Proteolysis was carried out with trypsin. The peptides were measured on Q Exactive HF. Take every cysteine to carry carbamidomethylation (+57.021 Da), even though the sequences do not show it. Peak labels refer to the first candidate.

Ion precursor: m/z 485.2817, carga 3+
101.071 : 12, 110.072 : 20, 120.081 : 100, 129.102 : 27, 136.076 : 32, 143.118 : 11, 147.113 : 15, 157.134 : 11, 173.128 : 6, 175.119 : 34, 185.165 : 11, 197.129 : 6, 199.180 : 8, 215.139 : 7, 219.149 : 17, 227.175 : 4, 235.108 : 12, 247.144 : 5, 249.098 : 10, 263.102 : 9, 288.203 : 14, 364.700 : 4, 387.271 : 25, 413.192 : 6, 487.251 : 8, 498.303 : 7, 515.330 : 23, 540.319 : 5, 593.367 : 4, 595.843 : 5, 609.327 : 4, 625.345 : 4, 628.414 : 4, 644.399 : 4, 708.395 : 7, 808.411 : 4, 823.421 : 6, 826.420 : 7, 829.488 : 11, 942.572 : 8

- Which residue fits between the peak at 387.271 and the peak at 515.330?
  Spacing 128.059 -> glutamine (Q), residue mass 128.059.

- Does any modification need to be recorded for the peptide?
  No modification to report.

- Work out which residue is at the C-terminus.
  The residue is arginine (R).

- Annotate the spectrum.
  120.081 imm(F), 175.119 y1, 387.271 y3, 515.330 y4, 110.072 imm(H), 219.149 a2, 288.203 y2, 101.071 imm(Q), 829.488 y7, 942.572 y8, 498.303 y4-17, 826.420 b7, 413.192 FQH internal, 540.319 y9^2, 247.144 b2, 625.345 b5, 628.414 y5, 808.411 b7-18

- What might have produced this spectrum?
  VFQHLSNLQVLR
Est. probability: 0.99